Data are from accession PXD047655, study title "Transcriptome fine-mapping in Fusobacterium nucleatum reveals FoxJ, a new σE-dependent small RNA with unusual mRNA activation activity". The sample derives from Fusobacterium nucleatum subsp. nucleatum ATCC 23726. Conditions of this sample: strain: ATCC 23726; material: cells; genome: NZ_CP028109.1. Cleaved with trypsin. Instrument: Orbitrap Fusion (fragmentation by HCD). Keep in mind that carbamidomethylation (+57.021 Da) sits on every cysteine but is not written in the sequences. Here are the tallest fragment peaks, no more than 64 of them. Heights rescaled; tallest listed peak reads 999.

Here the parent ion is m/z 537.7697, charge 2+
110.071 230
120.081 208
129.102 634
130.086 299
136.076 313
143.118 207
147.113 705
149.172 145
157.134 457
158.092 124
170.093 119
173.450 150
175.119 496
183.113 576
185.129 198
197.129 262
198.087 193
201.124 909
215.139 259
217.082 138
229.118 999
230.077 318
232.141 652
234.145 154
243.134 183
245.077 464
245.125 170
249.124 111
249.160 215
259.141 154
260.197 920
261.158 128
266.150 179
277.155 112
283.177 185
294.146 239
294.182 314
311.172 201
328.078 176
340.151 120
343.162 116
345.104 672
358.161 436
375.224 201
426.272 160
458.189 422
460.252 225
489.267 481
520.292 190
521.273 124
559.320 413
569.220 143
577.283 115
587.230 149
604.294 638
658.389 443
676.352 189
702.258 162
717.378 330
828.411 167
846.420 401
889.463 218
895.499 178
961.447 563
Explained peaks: b2+ at 229.118, y2+ at 260.197, a2+ at 201.124, y1+ at 147.113, DND internal at 345.104, y5+ at 604.294, y1-H2O+ at 129.102, y8+ at 961.447, y4+ at 489.267, b3+ at 358.161, IDND internal at 458.189, y7+ at 846.420, y6+ at 717.378, y1-NH3+ at 130.086, y3+ at 375.224, y7-H2O+ at 828.411, b3-H2O+ at 340.151, IDN internal at 343.162
Candidate: LDEIDNDIK
Chance of being right: 0.99
Chemical formula: C45H75N11O19
Bond coverage: 8 of 8
Organism: Fusobacterium nucleatum
Precursor neutral mass: 1073.525 Da
Residues the ladder does not order: none